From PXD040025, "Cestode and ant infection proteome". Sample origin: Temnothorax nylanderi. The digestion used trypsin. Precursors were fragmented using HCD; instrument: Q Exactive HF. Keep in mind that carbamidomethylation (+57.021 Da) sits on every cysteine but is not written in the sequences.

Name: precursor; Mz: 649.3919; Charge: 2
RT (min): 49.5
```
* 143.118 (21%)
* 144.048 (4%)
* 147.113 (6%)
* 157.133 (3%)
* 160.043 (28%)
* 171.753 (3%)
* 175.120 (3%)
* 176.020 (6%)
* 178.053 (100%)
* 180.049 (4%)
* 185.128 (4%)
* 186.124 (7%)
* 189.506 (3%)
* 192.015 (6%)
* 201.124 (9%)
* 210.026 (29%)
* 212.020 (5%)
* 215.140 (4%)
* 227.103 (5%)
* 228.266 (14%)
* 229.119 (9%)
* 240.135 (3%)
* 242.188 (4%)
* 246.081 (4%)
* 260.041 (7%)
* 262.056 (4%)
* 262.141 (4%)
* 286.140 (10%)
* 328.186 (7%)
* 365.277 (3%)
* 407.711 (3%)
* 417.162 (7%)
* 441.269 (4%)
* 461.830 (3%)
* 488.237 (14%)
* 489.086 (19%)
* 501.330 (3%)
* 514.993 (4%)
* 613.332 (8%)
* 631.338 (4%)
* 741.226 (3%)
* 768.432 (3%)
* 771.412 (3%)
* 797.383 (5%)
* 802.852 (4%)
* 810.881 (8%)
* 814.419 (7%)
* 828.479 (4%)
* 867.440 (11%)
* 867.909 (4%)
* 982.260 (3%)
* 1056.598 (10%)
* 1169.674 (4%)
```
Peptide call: KLDIVLKPEDK (confidence 0.90)
Molecular formula: C59H104N14O18 | Theoretical neutral mass: 1296.7653 Da | Error: +3.0 ppm | Measured neutral mass: 1296.769 Da | Order not shown by the fragments: D3-I4, V5-K7, P8-E9
Peak annotations:
```
* 143.118 (21%) = unassigned
* 144.048 (4%) = unassigned
* 147.113 (6%) = y1
* 157.133 (3%) = unassigned
* 160.043 (28%) = unassigned
* 171.753 (3%) = unassigned
* 175.120 (3%) = unassigned
* 176.020 (6%) = unassigned
* 178.053 (100%) = unassigned
* 180.049 (4%) = unassigned
* 185.128 (4%) = unassigned
* 186.124 (7%) = unassigned
* 189.506 (3%) = unassigned
* 192.015 (6%) = unassigned
* 201.124 (9%) = unassigned
* 210.026 (29%) = unassigned
* 212.020 (5%) = unassigned
* 215.140 (4%) = unassigned
* 227.103 (5%) = unassigned
* 228.266 (14%) = unassigned
* 229.119 (9%) = unassigned
* 240.135 (3%) = unassigned
* 242.188 (4%) = b2
* 246.081 (4%) = unassigned
* 260.041 (7%) = unassigned
* 262.056 (4%) = unassigned
* 262.141 (4%) = y2
* 286.140 (10%) = unassigned
* 328.186 (7%) = unassigned
* 365.277 (3%) = unassigned
* 407.711 (3%) = unassigned
* 417.162 (7%) = unassigned
* 441.269 (4%) = unassigned
* 461.830 (3%) = unassigned
* 488.237 (14%) = y4
* 489.086 (19%) = unassigned
* 501.330 (3%) = unassigned
* 514.993 (4%) = unassigned
* 613.332 (8%) = unassigned
* 631.338 (4%) = unassigned
* 741.226 (3%) = unassigned
* 768.432 (3%) = unassigned
* 771.412 (3%) = unassigned
* 797.383 (5%) = unassigned
* 802.852 (4%) = unassigned
* 810.881 (8%) = unassigned
* 814.419 (7%) = unassigned
* 828.479 (4%) = y7
* 867.440 (11%) = unassigned
* 867.909 (4%) = unassigned
* 982.260 (3%) = unassigned
* 1056.598 (10%) = y9
* 1169.674 (4%) = y10
```